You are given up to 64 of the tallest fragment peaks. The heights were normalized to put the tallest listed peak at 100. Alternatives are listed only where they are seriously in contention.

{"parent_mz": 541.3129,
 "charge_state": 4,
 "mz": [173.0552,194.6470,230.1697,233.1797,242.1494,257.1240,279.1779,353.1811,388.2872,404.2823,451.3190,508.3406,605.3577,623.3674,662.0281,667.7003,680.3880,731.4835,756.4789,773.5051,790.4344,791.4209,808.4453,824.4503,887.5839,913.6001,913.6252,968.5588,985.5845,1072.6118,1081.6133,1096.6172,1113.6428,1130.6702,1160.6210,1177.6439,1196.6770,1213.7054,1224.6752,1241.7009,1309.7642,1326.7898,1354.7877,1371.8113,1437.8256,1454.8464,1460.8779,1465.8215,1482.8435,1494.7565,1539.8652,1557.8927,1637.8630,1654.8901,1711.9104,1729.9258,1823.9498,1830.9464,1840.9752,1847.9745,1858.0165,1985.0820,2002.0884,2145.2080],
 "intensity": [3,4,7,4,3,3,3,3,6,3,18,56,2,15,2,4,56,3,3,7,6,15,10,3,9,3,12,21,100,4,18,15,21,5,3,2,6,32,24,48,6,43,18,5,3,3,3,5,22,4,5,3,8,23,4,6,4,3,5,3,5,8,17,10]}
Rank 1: [TMTpro]-VGRRPDQQLQGDGK[TMTpro]
Certainty: confident, 99%
Modifications: a TMTpro tag on the N-terminus and a TMTpro tag on K14
Molecular formula: C79[13C]14H158N26[15N]4O28
Intensity explained: 79%
Bonds covered: 10 of 13
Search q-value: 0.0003
Protein match: SERPINE1 mRNA-binding protein 1 (Serbp1, Q9CY58)
Protein positions: 109-122
Neutral mass: 2161.222 Da
Stretches of unproven order: G2-R4, P5-D6
Fragment ions: int GD (173.0552), int QL (242.1494), int QQ (257.1240), b1 (404.2823), y1 (451.3190), y2 (508.3406), y3-H2O (605.3577), y3 (623.3674), y4 (680.3880), b4-NH3 (756.4789), b4 (773.5051), y5-H2O (790.4344), y5-NH3 (791.4209), y5 (808.4453), b6-NH3 (968.5588), b6 (985.5845), parent(2+) (1081.6133), b7-NH3 (1096.6172), b7 (1113.6428), y8-NH3 (1160.6210), y8 (1177.6439), a8 (1213.7054), b8-NH3 (1224.6752), b8 (1241.7009), a9 (1326.7898), b9 (1354.7877), a10 (1454.8464), b10-NH3 (1465.8215), b10 (1482.8435), b11 (1539.8652), b12-NH3 (1637.8630), b12 (1654.8901), b13 (1711.9104)

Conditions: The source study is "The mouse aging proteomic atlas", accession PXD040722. Species: Mus musculus. The sample: strain: C57BL/6J; genotype: wild type; mixed in run: ages 6, 15, 24 and 30 months. Digestion of the proteins employed trypsin. Measurements were performed with Orbitrap Fusion Lumos as the instrument.